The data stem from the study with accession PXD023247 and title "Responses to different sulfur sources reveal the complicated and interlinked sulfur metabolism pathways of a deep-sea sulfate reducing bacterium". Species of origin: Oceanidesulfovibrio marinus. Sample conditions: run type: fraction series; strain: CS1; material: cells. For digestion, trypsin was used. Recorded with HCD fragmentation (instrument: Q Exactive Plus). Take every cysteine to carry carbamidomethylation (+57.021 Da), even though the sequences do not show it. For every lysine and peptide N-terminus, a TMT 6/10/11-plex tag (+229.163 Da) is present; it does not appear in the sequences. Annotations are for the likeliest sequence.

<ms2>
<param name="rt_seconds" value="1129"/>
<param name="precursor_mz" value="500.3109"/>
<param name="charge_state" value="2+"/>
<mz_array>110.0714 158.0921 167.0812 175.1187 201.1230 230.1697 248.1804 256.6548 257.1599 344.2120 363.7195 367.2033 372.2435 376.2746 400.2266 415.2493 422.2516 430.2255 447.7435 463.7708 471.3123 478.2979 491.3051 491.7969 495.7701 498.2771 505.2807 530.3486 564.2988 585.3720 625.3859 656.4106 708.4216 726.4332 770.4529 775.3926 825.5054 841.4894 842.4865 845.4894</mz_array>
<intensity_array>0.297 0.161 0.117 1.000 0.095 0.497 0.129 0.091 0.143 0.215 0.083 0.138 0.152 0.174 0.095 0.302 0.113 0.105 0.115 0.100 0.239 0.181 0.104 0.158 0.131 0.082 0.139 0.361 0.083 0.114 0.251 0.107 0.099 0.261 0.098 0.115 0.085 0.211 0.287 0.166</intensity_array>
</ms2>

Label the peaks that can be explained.
158.0921 is y1-NH3, 175.1187 is y1, 201.1230 is TV internal, 230.1697 is whole tag, 257.1599 is y2-NH3, 344.2120 is b1, 415.2493 is b2, 491.3051 is prec-H2O++, 491.7969 is prec-NH3++, 585.3720 is y5, 625.3859 is b4, 656.4106 is y6, 708.4216 is b5-H2O, 726.4332 is b5, 825.5054 is b6

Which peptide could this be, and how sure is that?
NAPITVR (confident, 98%)

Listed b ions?
b1, b2, b4, b5 and b6.

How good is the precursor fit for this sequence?
The deviation from the calculated m/z of 500.3111 is -0.3 ppm.

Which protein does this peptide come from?
Beta-phosphoglucomutase (DQK91_13155, A0A6P1ZF19), residues 409 to 415.